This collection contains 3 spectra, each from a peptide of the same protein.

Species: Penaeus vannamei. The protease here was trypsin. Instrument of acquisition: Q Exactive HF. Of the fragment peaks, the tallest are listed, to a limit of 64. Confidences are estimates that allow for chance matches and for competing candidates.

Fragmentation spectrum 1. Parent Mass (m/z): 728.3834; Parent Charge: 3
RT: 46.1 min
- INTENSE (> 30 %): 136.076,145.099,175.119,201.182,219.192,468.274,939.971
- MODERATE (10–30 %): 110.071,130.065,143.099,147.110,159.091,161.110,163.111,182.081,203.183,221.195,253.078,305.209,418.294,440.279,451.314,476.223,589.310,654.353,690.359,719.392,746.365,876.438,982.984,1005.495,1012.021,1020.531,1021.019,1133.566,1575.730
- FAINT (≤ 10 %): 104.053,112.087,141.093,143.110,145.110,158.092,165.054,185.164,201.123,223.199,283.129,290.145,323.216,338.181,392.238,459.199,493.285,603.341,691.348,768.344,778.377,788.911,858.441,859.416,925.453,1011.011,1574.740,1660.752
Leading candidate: [+304.2054]-YYDK[+304.2054]EWTLWDR, almost certain
Fragment assignments: y1 = 175.119, y2 = 290.145, y3 = 476.223, y4 = 589.310, y5 = 690.359, y6 = 876.438, y7 = 1005.495, y8^2+ = 719.392, y10^2+ = 858.441, b1 = 468.274, b3 = 746.365, b5^2+ = 654.353, y1-NH3 = 158.092, y3-NH3 = 459.199, y6-NH3 = 859.416, b7-H2O^2+ = 788.911, a1 = 440.279, a2 = 603.341, immonium R-NH3 = 112.087, immonium Y = 136.076, immonium W = 159.091

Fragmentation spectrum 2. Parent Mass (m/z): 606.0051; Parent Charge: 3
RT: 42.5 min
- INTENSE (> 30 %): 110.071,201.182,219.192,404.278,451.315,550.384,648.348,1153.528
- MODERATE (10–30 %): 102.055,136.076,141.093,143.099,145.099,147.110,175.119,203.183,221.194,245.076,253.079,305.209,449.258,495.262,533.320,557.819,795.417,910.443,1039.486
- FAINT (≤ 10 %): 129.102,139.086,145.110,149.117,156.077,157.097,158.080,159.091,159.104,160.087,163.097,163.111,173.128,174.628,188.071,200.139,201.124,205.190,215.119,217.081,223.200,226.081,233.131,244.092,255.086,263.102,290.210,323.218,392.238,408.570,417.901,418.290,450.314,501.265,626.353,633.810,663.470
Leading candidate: [+304.2054]-VEDFDENLVK[+304.2054], almost certain
Fragment assignments: y1 = 451.315, y2 = 550.384, y3 = 663.470, b1 = 404.278, b2 = 533.320, b3 = 648.348, b4 = 795.417, b5 = 910.443, b6 = 1039.486, b7 = 1153.528, immonium E = 102.055, whole tag = 305.209

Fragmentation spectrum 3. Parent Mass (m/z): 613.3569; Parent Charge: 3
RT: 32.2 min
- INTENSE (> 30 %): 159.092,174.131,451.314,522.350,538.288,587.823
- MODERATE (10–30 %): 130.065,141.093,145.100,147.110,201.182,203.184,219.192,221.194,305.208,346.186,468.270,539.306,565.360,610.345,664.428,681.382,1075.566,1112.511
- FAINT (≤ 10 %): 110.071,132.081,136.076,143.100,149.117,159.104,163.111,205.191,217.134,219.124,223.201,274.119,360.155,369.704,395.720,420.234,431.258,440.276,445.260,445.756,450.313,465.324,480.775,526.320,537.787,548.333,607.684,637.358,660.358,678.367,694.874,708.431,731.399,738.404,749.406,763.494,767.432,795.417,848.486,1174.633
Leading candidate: [+304.2054]-DRDVVADVVNK[+304.2054], almost certain
Fragment assignments: y1 = 451.314, y2 = 565.360, y3 = 664.428, y4 = 763.494, b1 = 420.234, b3^2+ = 346.186, b4^2+ = 395.720, b5^2+ = 445.260, b6^2+ = 480.775, b7 = 1075.566, b7^2+ = 538.288, b8 = 1174.633, b8^2+ = 587.823, b9^2+ = 637.358, y2-NH3 = 548.333, y5-NH3^2+ = 431.258, precursor-NH3^3+ = 607.684

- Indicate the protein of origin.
  E1 ubiquitin-activating enzyme (C7M84_022108, A0A423U7J2).

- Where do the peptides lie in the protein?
  VEDFDENLVK (333-342), DRDVVADVVNK (741-751), YYDKEWTLWDR (905-915).

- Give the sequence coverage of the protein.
  That is 32 of 1012 residues, so 3%.